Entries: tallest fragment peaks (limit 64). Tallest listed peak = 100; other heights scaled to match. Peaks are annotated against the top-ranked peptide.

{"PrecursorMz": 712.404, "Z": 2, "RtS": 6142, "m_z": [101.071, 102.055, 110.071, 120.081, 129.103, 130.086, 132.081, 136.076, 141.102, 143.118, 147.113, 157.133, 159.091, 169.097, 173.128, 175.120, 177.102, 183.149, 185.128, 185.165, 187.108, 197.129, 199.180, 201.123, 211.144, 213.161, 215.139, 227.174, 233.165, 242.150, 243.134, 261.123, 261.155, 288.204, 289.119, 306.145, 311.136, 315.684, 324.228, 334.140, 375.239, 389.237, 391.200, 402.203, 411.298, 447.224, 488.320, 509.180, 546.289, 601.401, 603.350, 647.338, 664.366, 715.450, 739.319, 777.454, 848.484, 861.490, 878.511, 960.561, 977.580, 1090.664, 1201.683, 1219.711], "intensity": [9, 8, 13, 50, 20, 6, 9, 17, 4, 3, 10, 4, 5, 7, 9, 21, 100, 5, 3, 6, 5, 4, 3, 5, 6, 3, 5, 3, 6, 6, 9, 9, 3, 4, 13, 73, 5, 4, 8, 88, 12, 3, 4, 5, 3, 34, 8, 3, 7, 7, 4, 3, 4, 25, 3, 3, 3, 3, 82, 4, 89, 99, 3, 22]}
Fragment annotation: 102.055 is imm. E | 120.081 is imm. F | 136.076 is imm. Y | 173.128 is int. LS-CO | 175.120 is y1 | 177.102 is a1 | 185.165 is int. IV-CO | 199.180 is int. LL-CO | 201.123 is int. LS | 213.161 is int. IV | 215.139 is int. EI-CO | 227.174 is int. LL | 243.134 is int. EI | 288.204 is y2 | 306.145 is a2 | 334.140 is b2 | 375.239 is y3 | 391.200 is int. YNL | 447.224 is b3 | 488.320 is y4 | 546.289 is b4 | 601.401 is y5 | 715.450 is y6 | 861.490 is y7-NH3 | 878.511 is y7 | 960.561 is y8-NH3 | 977.580 is y8 | 1090.664 is y9 | 1219.711 is y10
Possible peptides:
- [Carbamidomethyl]-FEIVYNLLSLR | 80%
Precursor neutral mass: 1422.793 Da

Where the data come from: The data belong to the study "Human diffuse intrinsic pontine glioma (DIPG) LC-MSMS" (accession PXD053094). The sample was taken from Homo sapiens. The sample: material: anti-Flag immunoprecipitate from whole-cell lysate; extract: Flag affinity pull-down, SDS-PAGE gel bands. Proteolysis: trypsin. Acquired on Q Exactive HF with HCD.